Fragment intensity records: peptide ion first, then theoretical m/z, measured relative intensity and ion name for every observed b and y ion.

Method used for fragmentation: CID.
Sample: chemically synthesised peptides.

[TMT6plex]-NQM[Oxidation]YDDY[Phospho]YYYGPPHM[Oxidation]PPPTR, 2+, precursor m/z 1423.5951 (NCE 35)
(470.272,0.04) = y4
(472.272,0.08) = b2
(567.325,1.00) = y5
(619.307,0.06) = b3
(633.308,0.03) = y11^2
(714.360,0.15) = y6
(714.840,0.03) = y12^2
(782.370,0.07) = b4
(796.372,0.02) = y13^2
(851.419,0.05) = y7
(897.397,0.82) = b5
(948.472,0.69) = y8
(975.400,0.05) = y15^2
(1012.424,0.91) = b6
(1032.914,0.07) = y16^2
(1045.525,0.45) = y9
(1066.919,0.05) = b14^2
(1102.546,0.60) = y10
(1114.445,0.03) = y17^2
(1140.436,0.04) = b15^2
(1187.963,0.05) = y18^2
(1188.963,0.03) = b16^2
(1237.489,0.07) = b17^2
(1251.992,0.12) = y19^2
(1255.454,0.14) = b7
(1265.609,0.21) = y11
(1286.015,0.07) = b18^2
(1336.539,0.08) = b19^2
(1418.517,0.41) = b8
(1428.673,0.16) = y12
(1581.581,0.12) = b9
(1591.736,0.12) = y13
(1744.644,0.33) = b10
(1801.665,0.32) = b11
(1834.766,0.71) = y14
(1898.718,0.06) = b12
(1949.793,0.47) = y15

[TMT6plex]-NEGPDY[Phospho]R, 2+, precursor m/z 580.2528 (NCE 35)
(175.119,0.02) = y1
(344.213,0.06) = b1
(418.149,1.00) = y2
(473.256,0.21) = b2
(530.277,0.09) = b3
(533.176,0.04) = y3
(627.330,0.01) = b4
(630.228,0.02) = y4
(687.250,0.18) = y5
(742.357,0.99) = b5
(816.292,0.01) = y6
(985.387,0.04) = b6

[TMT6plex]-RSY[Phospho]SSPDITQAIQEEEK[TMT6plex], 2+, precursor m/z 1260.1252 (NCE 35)
(376.276,0.11) = y1
(386.271,0.03) = b1
(473.303,0.04) = b2
(505.318,0.12) = y2
(634.361,0.19) = y3
(658.808,0.02) = b9^2
(716.333,0.06) = b3
(758.356,0.02) = b11^2
(763.404,0.12) = y4
(766.904,0.05) = y11^2
(803.365,0.06) = b4
(878.927,0.05) = b13^2
(890.397,0.12) = b5
(891.462,0.38) = y5
(902.462,0.03) = y14^2
(943.448,0.15) = b14^2
(987.450,0.08) = b6
(1004.546,0.45) = y6
(1023.977,0.20) = y15^2
(1072.491,0.19) = b16^2
(1075.583,0.23) = y7
(1102.477,0.89) = b7
(1203.642,0.89) = y8
(1215.561,0.40) = b8
(1304.690,0.36) = y9
(1417.774,1.00) = y10
(1444.667,0.12) = b10
(1515.704,0.18) = b11
(1532.801,0.03) = y11
(1628.788,0.20) = b12
(1629.853,0.53) = y12
(1716.885,0.09) = y13
(1756.847,0.06) = b13
(1803.917,0.03) = y14
(1885.889,0.08) = b14

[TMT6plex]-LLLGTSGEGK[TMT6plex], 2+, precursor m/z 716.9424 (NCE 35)
(343.254,0.51) = b1
(376.276,0.06) = y1
(432.735,0.02) = y7^2
(433.297,0.43) = y2
(456.338,0.69) = b2
(545.819,0.01) = y9^2
(562.340,0.06) = y3
(569.422,0.64) = b3
(619.361,0.22) = y4
(626.444,0.24) = b4
(706.393,0.23) = y5
(727.492,0.11) = b5
(807.441,0.22) = y6
(814.524,0.10) = b6
(864.462,1.00) = y7
(871.545,0.04) = b7
(977.547,0.57) = y8
(1000.588,0.33) = b8
(1057.609,0.04) = b9
(1090.631,0.48) = y9

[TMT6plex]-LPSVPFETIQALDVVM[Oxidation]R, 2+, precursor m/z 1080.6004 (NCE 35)
(343.254,0.27) = b1
(520.291,0.27) = y4
(527.339,0.09) = b3
(626.407,0.73) = b4
(819.439,0.09) = y7
(909.477,0.36) = y16^2
(947.498,0.09) = y8
(999.571,0.18) = b7
(1100.619,0.09) = b8
(1161.630,0.18) = y10
(1213.703,0.09) = b9
(1341.762,0.09) = b10
(1534.793,1.00) = y13
(1640.910,0.45) = b13
(1817.947,0.91) = y16

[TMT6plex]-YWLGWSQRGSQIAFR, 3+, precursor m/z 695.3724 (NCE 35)
(322.187,0.03) = y2
(393.224,0.22) = y3
(506.309,0.08) = y4
(531.794,0.06) = y9^2
(579.313,0.27) = b2
(634.367,0.06) = y5
(653.848,0.17) = b8^2
(668.349,0.06) = y11^2
(682.359,0.05) = b9^2
(721.399,0.07) = y6
(725.875,0.05) = b10^2
(749.418,0.32) = b4
(753.402,0.19) = y13^2
(778.421,0.41) = y7
(789.904,0.74) = b11^2
(846.446,1.00) = b12^2
(881.965,0.85) = b13^2
(934.522,0.02) = y8
(935.498,0.16) = b5
(955.499,0.47) = b14^2
(1022.530,0.07) = b6
(1150.588,0.03) = b7

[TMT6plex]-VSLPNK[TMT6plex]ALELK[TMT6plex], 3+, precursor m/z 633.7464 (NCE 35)
(329.239,0.19) = b1
(376.276,0.18) = y1
(416.271,0.21) = b2
(489.360,0.31) = y2
(529.355,0.26) = b3
(549.358,0.23) = b6^2
(580.394,0.11) = y6^2
(584.876,0.46) = b7^2
(618.402,0.25) = y3
(641.418,0.12) = b8^2
(685.942,1.00) = y8^2
(705.940,0.65) = b9^2
(731.486,0.22) = y4
(740.450,0.04) = b5
(742.484,0.20) = y9^2
(762.482,0.23) = b10^2
(786.000,0.52) = y10^2
(802.524,0.16) = y5
(1168.745,0.01) = b7
(1370.877,0.02) = y8
(1410.872,0.01) = b9